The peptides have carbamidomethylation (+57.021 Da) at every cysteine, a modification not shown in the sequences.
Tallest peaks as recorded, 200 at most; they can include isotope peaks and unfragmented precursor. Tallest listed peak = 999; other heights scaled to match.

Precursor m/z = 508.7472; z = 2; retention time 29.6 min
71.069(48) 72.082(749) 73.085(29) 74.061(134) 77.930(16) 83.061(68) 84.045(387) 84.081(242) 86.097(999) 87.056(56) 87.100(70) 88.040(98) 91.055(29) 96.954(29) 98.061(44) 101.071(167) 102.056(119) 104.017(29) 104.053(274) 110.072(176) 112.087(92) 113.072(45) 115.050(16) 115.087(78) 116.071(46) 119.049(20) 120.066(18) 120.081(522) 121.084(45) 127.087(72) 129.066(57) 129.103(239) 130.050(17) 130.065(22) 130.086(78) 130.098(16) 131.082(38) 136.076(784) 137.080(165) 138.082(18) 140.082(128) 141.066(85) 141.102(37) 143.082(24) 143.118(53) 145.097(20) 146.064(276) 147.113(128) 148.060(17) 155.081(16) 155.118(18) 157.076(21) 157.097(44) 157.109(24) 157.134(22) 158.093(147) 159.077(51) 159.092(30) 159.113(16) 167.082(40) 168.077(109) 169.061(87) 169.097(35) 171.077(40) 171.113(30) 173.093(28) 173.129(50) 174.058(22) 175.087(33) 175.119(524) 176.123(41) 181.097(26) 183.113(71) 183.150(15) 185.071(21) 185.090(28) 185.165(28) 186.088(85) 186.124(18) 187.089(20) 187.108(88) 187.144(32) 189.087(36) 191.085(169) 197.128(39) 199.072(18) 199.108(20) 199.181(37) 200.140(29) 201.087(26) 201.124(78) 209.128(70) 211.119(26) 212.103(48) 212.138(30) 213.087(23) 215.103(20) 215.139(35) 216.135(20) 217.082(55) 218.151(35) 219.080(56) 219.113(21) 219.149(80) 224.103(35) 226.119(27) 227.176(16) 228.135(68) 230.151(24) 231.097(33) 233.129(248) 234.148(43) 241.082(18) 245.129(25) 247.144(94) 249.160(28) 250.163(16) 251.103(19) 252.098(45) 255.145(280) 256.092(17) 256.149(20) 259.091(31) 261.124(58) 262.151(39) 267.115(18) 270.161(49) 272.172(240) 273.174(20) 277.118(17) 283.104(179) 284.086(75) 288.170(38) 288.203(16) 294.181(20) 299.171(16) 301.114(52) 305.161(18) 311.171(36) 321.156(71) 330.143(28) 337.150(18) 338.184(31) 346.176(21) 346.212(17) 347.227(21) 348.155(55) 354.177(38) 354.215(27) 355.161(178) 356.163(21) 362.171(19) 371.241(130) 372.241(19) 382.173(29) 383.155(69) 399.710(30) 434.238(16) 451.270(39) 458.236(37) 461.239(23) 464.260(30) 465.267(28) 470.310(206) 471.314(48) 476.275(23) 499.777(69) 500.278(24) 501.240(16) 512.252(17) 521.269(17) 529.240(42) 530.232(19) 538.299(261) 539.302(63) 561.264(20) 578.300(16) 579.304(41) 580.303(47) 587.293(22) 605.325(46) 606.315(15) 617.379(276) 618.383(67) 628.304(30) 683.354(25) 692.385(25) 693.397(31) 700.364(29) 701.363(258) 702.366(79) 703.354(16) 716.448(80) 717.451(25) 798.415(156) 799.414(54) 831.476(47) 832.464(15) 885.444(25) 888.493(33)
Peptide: MSPYSLYR - 0.99
Share of listed intensity explained: 31%
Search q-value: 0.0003
Explained peaks:
86.097	imm(L/I)
136.076	imm(Y)
175.119	y1
104.053	imm(M)
538.299	y4
701.363	y5
191.085	a2
137.080	imm(Y) 13C
798.415	y6
158.093	y1-NH3
112.087	imm(R-NH3)
702.366	y5 13C
321.156	y2-NH3
87.100	imm(L/I) 13C
539.302	y4 13C
219.080	b2
348.155	internal SPY
799.414	y6 13C
176.123	y1 13C
451.270	y3
338.184	y2
399.710	y6^2
330.143	internal SPY-H2O
683.354	y5-H2O
885.444	y7
157.109	y1-H2O
461.239	internal PYSL
138.082	imm(Y) 13C2
521.269	y4-NH3
434.238	y3-NH3
Another precursor seems to contribute: QGDVFVVPR (2+), giving b2 186.088, y2 272.172, b3 301.114, y3 371.241, y4 470.310, y5 617.379, y6 716.448, y7 831.476, y8 888.493

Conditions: Peptides were produced with trypsin as the protease. Peptides were fragmented with HCD.